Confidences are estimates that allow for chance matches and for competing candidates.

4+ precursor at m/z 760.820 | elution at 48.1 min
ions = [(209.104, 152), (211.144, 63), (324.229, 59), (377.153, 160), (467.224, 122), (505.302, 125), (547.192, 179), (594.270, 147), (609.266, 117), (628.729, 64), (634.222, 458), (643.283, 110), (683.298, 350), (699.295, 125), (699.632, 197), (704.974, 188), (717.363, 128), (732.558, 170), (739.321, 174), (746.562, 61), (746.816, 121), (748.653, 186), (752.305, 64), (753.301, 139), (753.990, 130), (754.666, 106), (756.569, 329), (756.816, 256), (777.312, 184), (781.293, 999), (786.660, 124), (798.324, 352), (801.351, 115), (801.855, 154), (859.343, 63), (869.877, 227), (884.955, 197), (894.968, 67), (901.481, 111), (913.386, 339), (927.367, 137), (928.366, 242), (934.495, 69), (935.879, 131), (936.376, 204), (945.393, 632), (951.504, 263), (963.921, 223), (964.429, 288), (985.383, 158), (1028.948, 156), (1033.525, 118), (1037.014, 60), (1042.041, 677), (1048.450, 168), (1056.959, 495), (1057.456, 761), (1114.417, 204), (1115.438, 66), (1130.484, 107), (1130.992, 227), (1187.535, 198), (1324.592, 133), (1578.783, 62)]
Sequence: C[Carbamidomethyl]RDDSFFGETSHNYHK[GG]FDSEYER
Estimated confidence: confident
Molecular formula: C130H178N38O46S
Theoretical neutral mass: 3039.2478 Da
Matched intensity: 69%
Backbone bonds with an ion: 16 of 22
Precursor neutral mass: 3039.251 Da
Order not fixed by the main ion series: C1-D4, S19-E20, Y21-R23
Ions assigned:
m/z 467.224: y3 +YER
m/z 683.298: y5 +SE
m/z 798.324: y6 +D
m/z 945.393: y7 +F
m/z 1187.535: y8 +K[GG]
m/z 594.270: y8²⁺
m/z 1324.592: y9 +H
m/z 801.351: y11²⁺ +NY
m/z 869.877: y12²⁺ +H
m/z 913.386: y13²⁺ +S
m/z 609.266: y13³⁺
m/z 963.921: y14²⁺ +T
m/z 1056.959: y16²⁺ +GE
m/z 704.974: y16³⁺
m/z 1130.484: y17²⁺ +F
m/z 753.990: y17³⁺
m/z 547.192: b4
m/z 634.222: b5 +S
m/z 781.293: b6 +F
m/z 928.366: b7 +F
m/z 985.383: b8 +G
m/z 1114.417: b9 +E
m/z 777.312: b13²⁺
m/z 927.367: b15²⁺ +YH
m/z 699.295: b16³⁺ +K[GG]
m/z 786.660: b18³⁺ +FD
m/z 753.301: a6
m/z 756.569: precursor-NH3⁴⁺
m/z 699.632: b16³⁺+i
m/z 756.816: precursor-NH3⁴⁺+i
m/z 801.855: y11²⁺+i
m/z 964.429: y14²⁺+i
m/z 1057.456: y16²⁺+i
m/z 1130.992: y17²⁺+i

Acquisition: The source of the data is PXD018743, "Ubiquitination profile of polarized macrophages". The sample derives from Mus musculus. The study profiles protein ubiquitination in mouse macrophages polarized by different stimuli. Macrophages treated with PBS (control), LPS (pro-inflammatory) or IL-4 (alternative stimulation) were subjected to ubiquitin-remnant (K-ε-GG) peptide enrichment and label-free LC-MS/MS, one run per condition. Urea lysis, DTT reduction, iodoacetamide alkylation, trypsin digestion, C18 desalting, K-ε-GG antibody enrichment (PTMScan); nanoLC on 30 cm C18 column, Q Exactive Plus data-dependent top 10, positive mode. Sample conditions: material: macrophages; treatment: lipopolysaccharide; extract: K-ε-GG ubiquitin remnant peptide enrichment. The proteins underwent trypsin digestion. The experiment used HCD for fragmentation.